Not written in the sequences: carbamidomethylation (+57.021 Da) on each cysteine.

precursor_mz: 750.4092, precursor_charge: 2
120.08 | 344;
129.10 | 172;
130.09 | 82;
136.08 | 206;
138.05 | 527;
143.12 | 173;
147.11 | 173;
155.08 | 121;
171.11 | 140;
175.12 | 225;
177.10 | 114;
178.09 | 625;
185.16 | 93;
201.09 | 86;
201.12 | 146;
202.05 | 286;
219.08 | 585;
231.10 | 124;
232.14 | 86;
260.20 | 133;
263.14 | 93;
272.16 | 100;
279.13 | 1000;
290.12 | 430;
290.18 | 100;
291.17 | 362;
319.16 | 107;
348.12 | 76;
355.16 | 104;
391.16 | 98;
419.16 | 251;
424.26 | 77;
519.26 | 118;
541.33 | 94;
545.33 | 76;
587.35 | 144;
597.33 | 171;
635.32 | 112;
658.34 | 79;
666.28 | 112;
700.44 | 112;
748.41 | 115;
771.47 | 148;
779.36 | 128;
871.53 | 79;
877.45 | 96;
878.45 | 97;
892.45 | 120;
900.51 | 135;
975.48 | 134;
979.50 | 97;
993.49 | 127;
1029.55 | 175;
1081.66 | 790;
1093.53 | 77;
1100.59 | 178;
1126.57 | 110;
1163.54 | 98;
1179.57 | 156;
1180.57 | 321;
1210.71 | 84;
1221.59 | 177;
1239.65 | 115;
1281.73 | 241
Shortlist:
1. AM(ox)AEPLNVIVEAVK | 90%
Elemental formula: C66H114N16O21S; Bond coverage: 6 of 13; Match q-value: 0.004; Observed mass: 1498.804 Da; Cleavage: one end was not made by the enzyme
Ion assignments:
y10	1081.66
b2	219.08
b3	290.12
b4	419.16
y12	1281.73
y1	147.11
y1-H2O	129.10
y11-NH3 2+	597.33
b2-CH4SO	155.08
b4-CH4SO	355.16
a4	391.16
y10 2+	541.33
y11	1210.71
y1-NH3	130.09
y8	871.53
internal PLNV	424.26
y5	545.33
internal M(ox)AE	348.12

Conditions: Protease for the digest: trypsin. The spectra come from Q Exactive, and fragmentation was by HCD.